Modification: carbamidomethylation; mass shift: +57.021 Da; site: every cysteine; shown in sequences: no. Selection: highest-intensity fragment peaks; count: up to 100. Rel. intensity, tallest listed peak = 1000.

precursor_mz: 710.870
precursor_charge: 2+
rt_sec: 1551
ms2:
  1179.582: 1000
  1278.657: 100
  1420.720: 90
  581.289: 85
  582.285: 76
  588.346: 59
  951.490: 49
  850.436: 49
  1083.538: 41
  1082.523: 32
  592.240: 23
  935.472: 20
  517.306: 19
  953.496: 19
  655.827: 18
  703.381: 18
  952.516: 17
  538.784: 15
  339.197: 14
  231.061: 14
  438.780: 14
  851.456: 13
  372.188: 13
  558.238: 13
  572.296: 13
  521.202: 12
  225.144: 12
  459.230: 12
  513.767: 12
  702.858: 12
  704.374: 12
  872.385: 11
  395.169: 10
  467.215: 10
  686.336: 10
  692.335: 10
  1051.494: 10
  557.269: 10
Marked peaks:
| m/z | ion |
|---|---|
| 517.306 | y5 |
| 588.346 | y6 +A |
| 703.381 | y7 +D |
| 850.436 | y8 +F |
| 951.490 | y9 +T |
| 1082.523 | y10 +M |
| 1179.582 | y11 +P |
| 1278.657 | y12 +V |
| 339.197 | b4 |
| 686.336 | y7-NH3 |
| 581.289 | y11-H2O(2+) |
| 1420.720 | parent |
| 592.240 | PMTFD internal |
Likeliest peptide: AAVPMTFDAAGKNK
Match probability: 99%
Other contenders: none
Monoisotopic mass: 1419.7180 Da
Backbone bonds with an ion: 8 of 13
Protein: Vitamin B12 receptor (CCNA_01826, A0A0H3C7I0)
Organism: Caulobacter vibrioides
Precursor neutral mass: 1419.725 Da
Residues whose order the peaks leave open: A10-K14

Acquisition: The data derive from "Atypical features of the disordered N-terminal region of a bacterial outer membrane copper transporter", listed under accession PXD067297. Sample source (organism): Caulobacter vibrioides NA1000. Sample conditions: strain: NA1000; medium: PYE. Digestion enzyme: trypsin. Run on timsTOF Pro.